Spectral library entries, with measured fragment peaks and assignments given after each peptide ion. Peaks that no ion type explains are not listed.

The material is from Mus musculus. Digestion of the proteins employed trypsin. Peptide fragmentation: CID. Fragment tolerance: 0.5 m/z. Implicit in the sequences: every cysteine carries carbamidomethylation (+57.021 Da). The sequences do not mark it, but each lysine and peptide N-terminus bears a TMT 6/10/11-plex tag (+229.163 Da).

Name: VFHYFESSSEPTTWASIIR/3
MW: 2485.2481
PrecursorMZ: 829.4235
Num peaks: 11
523.1 17 y9^2+
527.1 26 b6^2+
559.3 13 y5
570.4 21 b7^2+
614.0 11 b8^2+
722.1 100 b10^2+
811.9 15 b12-18^2+
820.8 28 b12^2+
871.2 13 b13^2+
1000.1 22 b15^2+
1044.4 25 y9
Certainty: almost certain, 99%

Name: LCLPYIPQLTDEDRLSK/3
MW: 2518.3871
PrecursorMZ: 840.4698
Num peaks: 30
343.2 8 b1
366.9 27 y4^2+
376.2 5 y1
424.2 6 y5^2+
463.2 6 y2
489.0 33 y6^2+
503.2 22 b2
576.3 10 y3
616.3 26 b3
617.2 8 b3 iso1
653.4 6 y9^2+
732.3 6 y4
766.1 56 y11^2+
822.5 10 y12^2+
829.4 6 y5-18
834.6 19 prec-18^3+
876.2 12 b5
877.2 7 b5 iso1
904.3 6 y13^2+
952.8 100 y14^2+
972.6 5 b14^2+
989.4 31 b6
1009.3 17 y15^2+
1068.4 7 b7-18
1089.3 23 y16^2+
1530.7 9 y11
1531.6 8 y11 iso1
1543.6 5 b11
1544.6 6 b11 iso1
1787.7 5 b13
Certainty: almost certain, 99%

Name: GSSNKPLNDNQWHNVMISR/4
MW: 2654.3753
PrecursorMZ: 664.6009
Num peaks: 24
429.0 25 y10^3+ or y7^2+
466.8 50 b5^2+
506.1 19 y4
507.0 6 y4 iso1
521.6 10 y8^2+
571.9 13 b7^2+
585.8 8 y9^2+
605.2 17 y5
606.2 6 y5 iso1
642.9 56 y10^2+
646.4 38 b13^3+
660.2 37 prec-18^4+
684.4 53 b14^3+
686.7 64 b9^2+
717.4 38 b15^3+
719.1 47 y6
720.1 15 y6 iso1
743.8 12 b10^2+
807.6 100 b11^2+
856.1 36 y7
857.1 20 y7 iso1
900.6 53 b12^2+
1042.2 10 y8
1043.2 6 y8 iso1
Certainty: almost certain, 99%

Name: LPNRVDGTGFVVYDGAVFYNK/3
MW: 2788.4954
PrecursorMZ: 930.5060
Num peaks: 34
343.2 4 b1
376.2 3 y1
462.7 21 b6^2+
490.2 10 y2
653.2 21 y3
654.2 4 y3 iso1
693.2 21 b11^2+ or b4-17
743.0 34 b12^2+
800.3 45 y4
801.3 9 y4 iso1
824.5 18 b13^2+
882.0 100 b14^2+
899.2 28 y5
910.4 18 b15^2+
946.1 45 b16^2+
970.3 4 y6
982.0 3 y16-18^2+
995.5 63 b17^2+
1027.4 36 y7
1028.6 7 y7 iso1
1069.5 16 b18^2+
1142.4 13 y8
1150.9 8 b19^2+
1207.5 7 b20^2+
1224.1 19 y20^2+
1286.5 2 b10
1305.5 11 y9
1306.4 3 y9 iso1
1385.5 2 b11
1404.5 6 y10
1405.4 3 y10 iso1
1484.5 3 b12
1865.6 8 y15
1866.7 6 y15 iso1
Certainty: almost certain, 99%